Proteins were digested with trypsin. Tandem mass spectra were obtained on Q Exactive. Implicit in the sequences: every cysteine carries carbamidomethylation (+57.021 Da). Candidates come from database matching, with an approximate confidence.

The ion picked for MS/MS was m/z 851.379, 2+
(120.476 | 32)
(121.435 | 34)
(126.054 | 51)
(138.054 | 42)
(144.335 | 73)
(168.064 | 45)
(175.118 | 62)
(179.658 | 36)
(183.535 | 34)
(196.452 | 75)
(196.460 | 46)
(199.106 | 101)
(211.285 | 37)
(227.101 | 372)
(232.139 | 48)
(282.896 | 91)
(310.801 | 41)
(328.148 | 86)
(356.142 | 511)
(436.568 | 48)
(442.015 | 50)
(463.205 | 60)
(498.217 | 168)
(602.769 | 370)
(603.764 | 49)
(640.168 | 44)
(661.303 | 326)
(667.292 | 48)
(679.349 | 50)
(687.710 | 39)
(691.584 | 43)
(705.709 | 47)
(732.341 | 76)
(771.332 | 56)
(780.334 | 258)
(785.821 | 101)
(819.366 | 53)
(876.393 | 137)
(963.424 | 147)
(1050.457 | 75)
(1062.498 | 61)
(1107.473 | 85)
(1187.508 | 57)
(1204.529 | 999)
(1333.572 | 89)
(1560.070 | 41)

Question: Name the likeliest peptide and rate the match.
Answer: AAPEEPGSSGSAPTCAGR
Estimated probability: 99%

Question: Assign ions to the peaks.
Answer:
1204.529 y13
356.142 int(PEE)
227.101 int(PE)
602.769 y13^2
661.303 y6
780.334 y16^2
498.217 b5
963.424 y10
876.393 y9
199.106 int(PT)
1333.572 y14
1107.473 y12
732.341 y7
1050.457 y11
175.118 y1
463.205 y4
1187.508 y13-NH3
771.332 y16-H2O^2
819.366 y8
667.292 y14^2
232.139 y2